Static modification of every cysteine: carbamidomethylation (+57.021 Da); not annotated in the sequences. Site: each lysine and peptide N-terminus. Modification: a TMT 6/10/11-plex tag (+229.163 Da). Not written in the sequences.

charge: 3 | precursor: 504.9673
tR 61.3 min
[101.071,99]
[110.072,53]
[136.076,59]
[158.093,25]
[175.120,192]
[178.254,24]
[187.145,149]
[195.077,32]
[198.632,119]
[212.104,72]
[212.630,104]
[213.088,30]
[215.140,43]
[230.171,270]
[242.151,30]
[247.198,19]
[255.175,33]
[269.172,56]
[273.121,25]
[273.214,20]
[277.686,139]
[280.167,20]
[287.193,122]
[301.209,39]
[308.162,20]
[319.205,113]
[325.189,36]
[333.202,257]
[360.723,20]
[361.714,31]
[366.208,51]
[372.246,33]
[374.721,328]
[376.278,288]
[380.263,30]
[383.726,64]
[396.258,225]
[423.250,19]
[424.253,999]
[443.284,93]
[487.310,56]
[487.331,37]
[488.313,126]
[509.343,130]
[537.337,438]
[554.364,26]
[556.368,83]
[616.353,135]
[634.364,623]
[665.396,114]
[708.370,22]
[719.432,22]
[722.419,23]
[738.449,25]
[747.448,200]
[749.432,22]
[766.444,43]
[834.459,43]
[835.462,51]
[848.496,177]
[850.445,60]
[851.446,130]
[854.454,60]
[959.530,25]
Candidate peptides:
1. GHLQTIEEK | 99%
Mods: only the fixed ones; Elemental formula: C61[13C]8H115N15[15N]2O20; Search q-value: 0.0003; Species: Desulfitobacterium hafniense; Cleavage: one end was not made by the enzyme
Assignments:
[101.071,99] immonium Q
[110.072,53] immonium H
[136.076,59] unknown
[158.093,25] unknown
[175.120,192] unknown
[178.254,24] unknown
[187.145,149] int. TI-CO
[195.077,32] unknown
[198.632,119] unknown
[212.104,72] unknown
[212.630,104] b2^2
[213.088,30] unknown
[215.140,43] int. TI
[230.171,270] cleaved tag
[242.151,30] int. LQ
[247.198,19] unknown
[255.175,33] unknown
[269.172,56] b3^2
[273.121,25] unknown
[273.214,20] unknown
[277.686,139] unknown
[280.167,20] unknown
[287.193,122] b1
[301.209,39] unknown
[308.162,20] unknown
[319.205,113] unknown
[325.189,36] unknown
[333.202,257] b4^2
[360.723,20] unknown
[361.714,31] unknown
[366.208,51] unknown
[372.246,33] unknown
[374.721,328] b5-H2O^2
[376.278,288] y1
[380.263,30] unknown
[383.726,64] b5^2
[396.258,225] a2
[423.250,19] unknown
[424.253,999] b2
[443.284,93] unknown
[487.310,56] y2-H2O
[487.331,37] unknown
[488.313,126] unknown
[509.343,130] a3
[537.337,438] b3
[554.364,26] unknown
[556.368,83] unknown
[616.353,135] y3-H2O
[634.364,623] y3
[665.396,114] b4
[708.370,22] unknown
[719.432,22] unknown
[722.419,23] unknown
[738.449,25] a5
[747.448,200] y4
[749.432,22] unknown
[766.444,43] b5
[834.459,43] unknown
[835.462,51] unknown
[848.496,177] y5
[850.445,60] unknown
[851.446,130] unknown
[854.454,60] unknown
[959.530,25] y6-NH3

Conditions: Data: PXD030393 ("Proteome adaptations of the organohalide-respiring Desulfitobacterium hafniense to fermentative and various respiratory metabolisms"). Sample origin: Desulfitobacterium hafniense DCB-2. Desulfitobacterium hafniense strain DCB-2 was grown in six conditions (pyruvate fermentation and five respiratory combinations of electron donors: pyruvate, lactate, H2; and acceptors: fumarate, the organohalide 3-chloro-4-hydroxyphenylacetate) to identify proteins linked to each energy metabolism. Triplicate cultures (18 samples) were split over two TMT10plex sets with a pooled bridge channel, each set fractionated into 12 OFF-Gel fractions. Conditions of this sample: strain: DCB-2; material: cells; extract: OFF-Gel peptide fraction; fraction: 05. Peptides were produced with trypsin as the protease. Measured on Orbitrap Fusion Lumos (HCD).